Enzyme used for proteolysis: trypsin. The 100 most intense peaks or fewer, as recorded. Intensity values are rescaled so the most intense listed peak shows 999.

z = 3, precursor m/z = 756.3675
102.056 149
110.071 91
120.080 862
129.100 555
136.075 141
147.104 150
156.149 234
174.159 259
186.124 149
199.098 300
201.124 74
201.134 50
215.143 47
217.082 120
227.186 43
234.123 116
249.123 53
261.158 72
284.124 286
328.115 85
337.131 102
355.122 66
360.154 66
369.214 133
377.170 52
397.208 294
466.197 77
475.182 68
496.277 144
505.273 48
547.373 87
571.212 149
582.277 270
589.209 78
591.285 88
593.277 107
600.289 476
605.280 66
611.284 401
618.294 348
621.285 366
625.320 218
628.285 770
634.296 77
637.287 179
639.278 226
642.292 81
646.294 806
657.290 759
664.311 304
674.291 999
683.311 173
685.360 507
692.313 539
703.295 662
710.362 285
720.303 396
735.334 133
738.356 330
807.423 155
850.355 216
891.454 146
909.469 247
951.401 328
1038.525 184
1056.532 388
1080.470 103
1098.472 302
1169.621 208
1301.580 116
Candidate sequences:
- LLLSHDETFLFTDNPFDDK (prob. 0.90)
PTMs: none | Molecular formula: C104H151N23O34 | Precursor error: +0.6 ppm | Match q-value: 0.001 | Measured neutral mass: 2266.081 Da | Peptide ends: one end was not made by the enzyme
Fragment ions: 120.080: imm. F | 1056.532: b9 | 621.285: y5 | 951.401: y8 | 1098.472: y9 | 909.469: b8 | 850.355: y7 | 1169.621: b10 | 1038.525: b9-H2O | 102.056: imm. E | 891.454: b8-H2O | 735.334: y6 | 1080.470: y9-H2O | 110.071: imm. H | 475.182: int(PFDD) | 360.154: int(PFD) | 377.170: y3